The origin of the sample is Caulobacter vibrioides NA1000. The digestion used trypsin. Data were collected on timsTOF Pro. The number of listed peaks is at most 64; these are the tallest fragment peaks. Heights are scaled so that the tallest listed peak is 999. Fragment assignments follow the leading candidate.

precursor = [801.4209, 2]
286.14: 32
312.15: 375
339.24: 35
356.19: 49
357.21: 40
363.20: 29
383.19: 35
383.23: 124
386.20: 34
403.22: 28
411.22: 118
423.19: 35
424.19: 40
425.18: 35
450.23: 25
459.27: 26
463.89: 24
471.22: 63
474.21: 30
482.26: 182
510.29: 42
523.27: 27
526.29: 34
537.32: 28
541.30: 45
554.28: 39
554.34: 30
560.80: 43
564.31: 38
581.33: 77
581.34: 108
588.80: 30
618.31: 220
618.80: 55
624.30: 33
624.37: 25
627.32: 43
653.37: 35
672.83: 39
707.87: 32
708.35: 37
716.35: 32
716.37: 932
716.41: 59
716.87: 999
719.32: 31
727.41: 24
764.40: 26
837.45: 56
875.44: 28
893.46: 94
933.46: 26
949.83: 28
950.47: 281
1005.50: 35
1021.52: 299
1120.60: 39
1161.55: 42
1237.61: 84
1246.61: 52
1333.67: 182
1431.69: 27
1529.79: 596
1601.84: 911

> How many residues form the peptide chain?
Length: 15 residues.

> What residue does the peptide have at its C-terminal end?
Arginine (R)

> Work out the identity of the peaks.
403.22 -> y(3) +EVR, 893.46 -> y(7), 950.47 -> y(8) +G, 1021.52 -> y(9) +A, 1120.60 -> y(10) +V, 560.80 -> y(10)²⁺, 618.31 -> y(11)²⁺ +D, 716.37 -> y(13)²⁺ +PV, 482.26 -> b(5), 581.33 -> b(6) +V, 837.45 -> b(9) +AGQ, 386.20 -> y(3)-NH3, 523.27 -> y(4)-NH3, 875.44 -> y(7)-H2O, 933.46 -> y(8)-NH3, 707.87 -> y(13)-NH3²⁺, 1601.84 -> precursor, 312.15 -> int. PVD, 356.19 -> int. VAGQ, 411.22 -> int. VPVD, 716.87 -> y(13)²⁺ isotope

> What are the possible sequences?
AVPVDVAGQPQHEVR [0.99]

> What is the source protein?
D-xylonolactone lactonase (xylC, Q9A9Z1), residues 273 to 287.